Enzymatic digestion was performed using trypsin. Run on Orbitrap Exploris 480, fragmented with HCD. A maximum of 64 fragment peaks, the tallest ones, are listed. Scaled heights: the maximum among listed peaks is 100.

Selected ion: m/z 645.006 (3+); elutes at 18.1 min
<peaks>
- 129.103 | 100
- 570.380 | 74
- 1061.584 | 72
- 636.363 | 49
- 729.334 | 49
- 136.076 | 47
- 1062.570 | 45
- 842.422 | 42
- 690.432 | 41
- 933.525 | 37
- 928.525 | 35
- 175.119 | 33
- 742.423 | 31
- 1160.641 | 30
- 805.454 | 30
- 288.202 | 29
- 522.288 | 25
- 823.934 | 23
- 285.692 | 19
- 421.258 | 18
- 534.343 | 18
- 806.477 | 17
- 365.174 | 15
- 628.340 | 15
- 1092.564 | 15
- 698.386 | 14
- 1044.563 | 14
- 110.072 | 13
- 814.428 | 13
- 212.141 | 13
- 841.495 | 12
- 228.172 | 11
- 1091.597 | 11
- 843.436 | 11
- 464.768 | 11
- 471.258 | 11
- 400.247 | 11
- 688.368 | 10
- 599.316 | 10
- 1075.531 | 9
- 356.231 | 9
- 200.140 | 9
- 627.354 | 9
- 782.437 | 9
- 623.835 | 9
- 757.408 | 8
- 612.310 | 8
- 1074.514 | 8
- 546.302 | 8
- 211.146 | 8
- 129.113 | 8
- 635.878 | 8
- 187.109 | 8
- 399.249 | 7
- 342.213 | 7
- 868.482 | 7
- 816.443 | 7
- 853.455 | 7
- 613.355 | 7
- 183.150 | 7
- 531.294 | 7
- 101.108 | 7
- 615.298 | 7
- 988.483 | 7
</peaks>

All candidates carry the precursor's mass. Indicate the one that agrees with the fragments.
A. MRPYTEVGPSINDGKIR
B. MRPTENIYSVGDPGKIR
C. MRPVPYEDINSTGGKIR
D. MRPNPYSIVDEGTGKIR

Result: B, MRPTENIYSVGDPGKIR. Matched b and y fragment ions: 2 for A, 14 for B, 2 for C and 2 for D.

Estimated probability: 0.99
Peak identities: 570.38 [y5], 729.33 [b6], 136.08 [imm. Y], 842.42 [b7], 928.53 [y9], 175.12 [y1], 742.42 [y7], 288.20 [y2], 285.69 [y5^2], 421.26 [y8^2], 365.17 [b6^2], 814.43 [y15-H2O^2], 841.50 [y8], 1091.60 [y10], 464.77 [y9^2], 200.14 [y3-NH3^2], 1074.51 [b9-H2O], 546.30 [y10^2], 129.11 [imm. R], 101.11 [imm. K], 615.30 [b5]
Further peaks fit a co-eluting peptide: KVQQDGVIFVR [z=2] - 228.17 [b2], 356.23 [b3], 534.34 [y4], 599.32 [b5], 690.43 [y6], 933.53 [y8], 1061.58 [y9]